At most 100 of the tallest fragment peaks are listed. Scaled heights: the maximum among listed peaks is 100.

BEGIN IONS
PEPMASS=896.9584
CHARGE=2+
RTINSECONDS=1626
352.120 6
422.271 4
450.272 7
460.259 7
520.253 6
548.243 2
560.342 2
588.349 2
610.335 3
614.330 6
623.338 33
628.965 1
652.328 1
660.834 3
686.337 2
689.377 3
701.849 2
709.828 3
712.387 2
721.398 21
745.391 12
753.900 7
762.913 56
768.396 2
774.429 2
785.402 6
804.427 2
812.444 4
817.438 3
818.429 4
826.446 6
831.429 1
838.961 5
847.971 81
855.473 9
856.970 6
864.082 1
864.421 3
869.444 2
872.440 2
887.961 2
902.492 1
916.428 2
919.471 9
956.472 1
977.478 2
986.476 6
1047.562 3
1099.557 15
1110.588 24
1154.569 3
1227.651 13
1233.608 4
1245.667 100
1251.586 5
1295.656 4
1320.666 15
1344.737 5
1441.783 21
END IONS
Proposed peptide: AVT(ph)PVPTKTEEVSNLK (confident, 99%)
PTMs: phosphorylation on T3 | Chemical formula: C75H130N19O29P | Error: +0.2 ppm | Share of listed intensity explained: 69% | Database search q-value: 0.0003 | Protein's organism: Homo sapiens | Observed mass: 1791.902 Da | Residues the ladder does not order: A1-T3, P6-T7, V12-K16
Peak annotations:
m/z 1245.667: y11
m/z 847.971: p-H3PO4 2+
m/z 762.913: y14-H3PO4 2+
m/z 623.338: y11 2+
m/z 1441.783: y13
m/z 721.398: y13 2+
m/z 1227.651: y11-H2O
m/z 919.471: y8
m/z 450.272: b5-H3PO4
m/z 352.120: b3
m/z 520.253: a5
m/z 614.330: y11-H2O 2+
m/z 1344.737: y12
m/z 812.444: y15-H3PO4 2+
m/z 818.429: y7
m/z 689.377: y6
m/z 1047.562: y9
m/z 560.342: y5
m/z 548.243: b5
m/z 887.961: p-H2O 2+
m/z 686.337: internal PTKTEE
m/z 712.387: y13-H2O 2+

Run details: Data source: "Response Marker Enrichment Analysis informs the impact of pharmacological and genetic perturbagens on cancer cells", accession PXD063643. The sample was taken from Homo sapiens. Recorded for this sample: strain: P31/FUJ; material: acute myeloid leukaemia cell line cells; health: acute myeloid leukaemia; treatment: cytarabine; dose: 2 µM; time: 2 h; extract: phosphopeptide enrichment (TiO2). Proteolytic enzyme: trypsin. Note that the instrument was Q Exactive.